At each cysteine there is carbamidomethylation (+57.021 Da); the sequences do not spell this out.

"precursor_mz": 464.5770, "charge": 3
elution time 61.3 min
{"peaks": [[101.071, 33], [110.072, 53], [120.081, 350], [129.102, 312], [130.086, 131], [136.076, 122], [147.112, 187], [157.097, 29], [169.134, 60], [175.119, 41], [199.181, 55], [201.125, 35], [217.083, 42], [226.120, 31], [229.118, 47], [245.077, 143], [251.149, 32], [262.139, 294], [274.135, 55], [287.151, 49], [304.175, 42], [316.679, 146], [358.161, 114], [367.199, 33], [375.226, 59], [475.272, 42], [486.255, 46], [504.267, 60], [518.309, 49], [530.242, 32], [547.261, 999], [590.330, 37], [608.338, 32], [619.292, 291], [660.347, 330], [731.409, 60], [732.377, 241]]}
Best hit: FRQDILDEIDK (confidence 99%)
Calculated monoisotopic mass: 1390.7092 Da | Precursor error: -0.1 ppm | Share of listed intensity explained: 82% | Taxon: Streptococcus mutans | Stretches of unproven order: F1-R2, Q3-D4
Matched peaks:
147.112 y1
262.139 y2
375.226 y3
504.267 y4
619.292 y5
732.377 y6
304.175 b2
547.261 b4
274.135 b4 2+
660.347 b5
129.102 y1-H2O
130.086 y1-NH3
486.255 y4-H2O
287.151 b2-NH3
201.125 internal-DI-CO
217.083 internal-DE-CO
229.118 internal-DI
245.077 internal-DE
358.161 internal-LDE
101.071 immonium Q
120.081 immonium F

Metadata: The sample analysed here came from Streptococcus mutans serotype C. Conditions of this sample: material: cytoplasmic membrane; medium: Terleckyj defined medium; genotype: srtA deletion. Protease: trypsin. Measured on Q Exactive HF.